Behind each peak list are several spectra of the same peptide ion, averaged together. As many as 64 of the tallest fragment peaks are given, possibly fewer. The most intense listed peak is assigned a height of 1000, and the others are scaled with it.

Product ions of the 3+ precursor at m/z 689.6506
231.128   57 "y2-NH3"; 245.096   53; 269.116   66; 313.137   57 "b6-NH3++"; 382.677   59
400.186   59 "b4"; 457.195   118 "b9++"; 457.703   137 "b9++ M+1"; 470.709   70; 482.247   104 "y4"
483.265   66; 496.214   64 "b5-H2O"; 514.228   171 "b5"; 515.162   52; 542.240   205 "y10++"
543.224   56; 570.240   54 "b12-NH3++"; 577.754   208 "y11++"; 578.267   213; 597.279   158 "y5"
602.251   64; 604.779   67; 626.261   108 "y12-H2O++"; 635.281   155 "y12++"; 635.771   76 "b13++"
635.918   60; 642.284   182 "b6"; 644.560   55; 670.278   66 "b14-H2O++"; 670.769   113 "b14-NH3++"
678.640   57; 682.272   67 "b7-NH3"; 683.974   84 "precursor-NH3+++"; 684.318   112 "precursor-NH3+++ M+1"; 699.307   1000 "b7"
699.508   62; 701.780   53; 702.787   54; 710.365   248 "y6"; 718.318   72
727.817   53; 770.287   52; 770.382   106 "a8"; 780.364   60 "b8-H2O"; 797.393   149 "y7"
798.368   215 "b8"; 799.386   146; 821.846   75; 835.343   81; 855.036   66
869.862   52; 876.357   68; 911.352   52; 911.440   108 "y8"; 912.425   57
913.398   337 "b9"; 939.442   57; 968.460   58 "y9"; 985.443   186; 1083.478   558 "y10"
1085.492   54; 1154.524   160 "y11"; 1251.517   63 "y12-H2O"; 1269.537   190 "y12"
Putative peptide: RGGENQGVDAN(deam)GNSLDFSTK
Match probability: 0.95
Mods: deamidation on N11; Matched intensity: 72%; Residues the ladder does not order: R1-E4, F17-K20

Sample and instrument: Species of origin: Zea mays. The fragments were produced by CID.